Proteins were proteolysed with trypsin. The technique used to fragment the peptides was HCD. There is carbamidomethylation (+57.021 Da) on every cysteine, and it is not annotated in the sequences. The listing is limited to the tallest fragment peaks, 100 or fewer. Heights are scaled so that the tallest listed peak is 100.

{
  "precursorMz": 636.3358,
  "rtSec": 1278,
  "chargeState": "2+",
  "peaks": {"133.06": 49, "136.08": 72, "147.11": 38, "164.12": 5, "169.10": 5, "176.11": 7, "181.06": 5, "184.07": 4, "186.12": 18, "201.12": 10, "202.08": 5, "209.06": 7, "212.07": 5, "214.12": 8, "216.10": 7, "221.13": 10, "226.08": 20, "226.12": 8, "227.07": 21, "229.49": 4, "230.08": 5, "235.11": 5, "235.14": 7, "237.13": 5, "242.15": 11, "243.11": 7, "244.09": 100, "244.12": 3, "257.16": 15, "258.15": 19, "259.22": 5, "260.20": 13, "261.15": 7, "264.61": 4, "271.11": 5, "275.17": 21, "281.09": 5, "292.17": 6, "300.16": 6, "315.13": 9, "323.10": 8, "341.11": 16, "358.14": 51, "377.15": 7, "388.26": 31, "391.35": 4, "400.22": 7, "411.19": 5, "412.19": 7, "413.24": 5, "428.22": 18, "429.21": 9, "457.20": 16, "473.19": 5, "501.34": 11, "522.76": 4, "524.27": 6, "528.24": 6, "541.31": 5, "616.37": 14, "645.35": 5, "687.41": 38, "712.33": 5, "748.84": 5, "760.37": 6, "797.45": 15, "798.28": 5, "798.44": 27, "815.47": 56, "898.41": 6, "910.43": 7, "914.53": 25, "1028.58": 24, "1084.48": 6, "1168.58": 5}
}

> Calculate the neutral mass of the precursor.
Evaluating 2 × (m/z − 1.00728) gives 1270.657 Da.

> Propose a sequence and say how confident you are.
DQNVQADIIQK (0.99)

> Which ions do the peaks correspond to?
[(147.11, "y1"), (275.17, "y2"), (388.26, "y3"), (501.34, "y4"), (616.37, "y5"), (687.41, "y6"), (815.47, "y7"), (914.53, "y8"), (1028.58, "y9"), (244.09, "b2"), (358.14, "b3"), (457.20, "b4"), (257.16, "y2-H2O"), (258.15, "y2-NH3"), (797.45, "y7-H2O"), (798.44, "y7-NH3"), (226.08, "b2-H2O"), (227.07, "b2-NH3"), (341.11, "b3-NH3"), (216.10, "a2"), (186.12, "internal NV-CO"), (214.12, "internal NV"), (242.15, "internal IQ"), (243.11, "internal QN"), (300.16, "internal ADI"), (315.13, "internal QAD"), (413.24, "internal ADII"), (428.22, "internal QADI")]

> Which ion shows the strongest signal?
That's b2 at m/z 244.09, in other words the first 2 residues (DQ), charge 1+.

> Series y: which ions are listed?
y1, y2, y3, y4, y5, y6, y7, y8 and y9.